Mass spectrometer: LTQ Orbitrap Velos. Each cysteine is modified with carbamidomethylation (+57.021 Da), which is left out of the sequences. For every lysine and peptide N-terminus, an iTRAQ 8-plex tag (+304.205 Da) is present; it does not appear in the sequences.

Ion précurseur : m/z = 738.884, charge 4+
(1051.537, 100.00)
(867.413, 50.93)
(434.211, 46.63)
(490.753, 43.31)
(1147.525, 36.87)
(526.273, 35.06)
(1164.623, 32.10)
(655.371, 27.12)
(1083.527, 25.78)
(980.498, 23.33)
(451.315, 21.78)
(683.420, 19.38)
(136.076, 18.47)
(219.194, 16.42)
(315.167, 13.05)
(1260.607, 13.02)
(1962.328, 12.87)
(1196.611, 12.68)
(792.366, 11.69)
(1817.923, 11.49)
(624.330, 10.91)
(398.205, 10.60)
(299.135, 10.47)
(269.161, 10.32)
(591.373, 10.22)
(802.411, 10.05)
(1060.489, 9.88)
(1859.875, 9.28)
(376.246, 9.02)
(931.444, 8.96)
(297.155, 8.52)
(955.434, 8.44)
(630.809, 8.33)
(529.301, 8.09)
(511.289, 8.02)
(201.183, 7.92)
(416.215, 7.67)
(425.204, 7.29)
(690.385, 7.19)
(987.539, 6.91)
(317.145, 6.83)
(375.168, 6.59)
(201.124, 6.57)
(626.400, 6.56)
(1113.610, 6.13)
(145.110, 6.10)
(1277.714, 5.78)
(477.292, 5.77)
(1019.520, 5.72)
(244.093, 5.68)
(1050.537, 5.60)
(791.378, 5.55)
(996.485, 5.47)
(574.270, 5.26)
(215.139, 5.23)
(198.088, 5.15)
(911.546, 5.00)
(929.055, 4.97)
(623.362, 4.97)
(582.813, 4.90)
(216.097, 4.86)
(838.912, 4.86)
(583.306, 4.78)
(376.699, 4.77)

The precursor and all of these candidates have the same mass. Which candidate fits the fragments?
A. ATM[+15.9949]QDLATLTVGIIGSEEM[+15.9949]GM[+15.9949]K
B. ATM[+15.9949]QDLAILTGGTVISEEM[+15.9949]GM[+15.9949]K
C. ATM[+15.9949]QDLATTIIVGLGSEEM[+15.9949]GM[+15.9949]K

The answer is B, ATM[+15.9949]QDLAILTGGTVISEEM[+15.9949]GM[+15.9949]K.

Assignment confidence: 99%
Marked peaks: 198.088 = int(TGG-H2O), 201.124 = int(TV), 215.139 = int(LT), 216.097 = int(TGG), 244.093 = int(QD), 315.167 = int(GGTV), 317.145 = int(TGGT), 376.246 = b1, 451.315 = y1, 477.292 = b2, 574.270 = y7++, 591.373 = y3-CH4SO, 624.330 = b3, 630.809 = y8++, 655.371 = y3, 802.411 = y4, 867.413 = b5, 931.444 = y5, 980.498 = b6, 987.539 = b7-CH4SO, 996.485 = y6-CH4SO, 1051.537 = b7, 1060.489 = y6, 1083.527 = y7-CH4SO, 1147.525 = y7, 1164.623 = b8, 1196.611 = y8-CH4SO, 1260.607 = y8, 1277.714 = b9